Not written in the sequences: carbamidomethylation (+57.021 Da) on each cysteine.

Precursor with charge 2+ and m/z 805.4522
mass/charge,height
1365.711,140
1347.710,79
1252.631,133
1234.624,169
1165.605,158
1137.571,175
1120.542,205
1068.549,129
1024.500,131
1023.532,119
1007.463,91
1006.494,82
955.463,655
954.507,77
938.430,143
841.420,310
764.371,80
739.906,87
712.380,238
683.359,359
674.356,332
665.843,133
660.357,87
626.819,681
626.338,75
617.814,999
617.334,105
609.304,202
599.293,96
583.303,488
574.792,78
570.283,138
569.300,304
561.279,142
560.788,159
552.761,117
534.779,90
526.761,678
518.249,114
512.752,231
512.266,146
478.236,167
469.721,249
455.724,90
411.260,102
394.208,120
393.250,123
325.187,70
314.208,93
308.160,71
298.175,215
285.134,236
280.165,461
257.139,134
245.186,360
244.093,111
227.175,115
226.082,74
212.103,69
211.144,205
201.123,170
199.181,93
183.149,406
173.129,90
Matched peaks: y_2 at 245.186; b_2 at 285.134; b_5 at 599.293; b_6 at 712.380; b_7 at 841.420; b_8 at 955.463; b_8(2+) at 478.236; b_9(2+) at 526.761; b_10 at 1165.605; b_10(2+) at 583.303; b_11 at 1252.631; b_11(2+) at 626.819; b_12 at 1365.711; b_12(2+) at 683.359; b_13(2+) at 739.906; y_2-18 at 227.175; b_8-17 at 938.430; b_8-17(2+) at 469.721; b_9-17(2+) at 518.249; b_10-17(2+) at 574.792; b_11-18 at 1234.624; b_11-18(2+) at 617.814; b_12-18 at 1347.710; b_12-18(2+) at 674.356; a_2 at 257.139; internal-LS-28 at 173.129; internal-PL-28 at 183.149; internal-LS at 201.123; internal-PL at 211.144; internal-NP at 212.103; internal-EN-18 at 226.082; internal-EN at 244.093; internal-PLS-18 at 280.165; internal-PLS at 298.175; internal-LSL at 314.208; internal-NPL at 325.187; internal-PLSL at 411.260
Peptide: HFKDAIENPLSLLL (99%)
Modified residues: none
Formula: C75H120N18O21
Theoretical neutral mass: 1608.8875 Da
Error: +1.4 ppm
Matched intensity: 72%
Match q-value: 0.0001
Measured neutral mass: 1608.890 Da

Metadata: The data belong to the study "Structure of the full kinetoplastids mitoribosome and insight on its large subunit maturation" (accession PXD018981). Organisms in this study: Leishmania tarentolae and Trypanosoma cruzi cruzi. Cleavage enzyme: trypsin. Mass spectrometer: Q Exactive.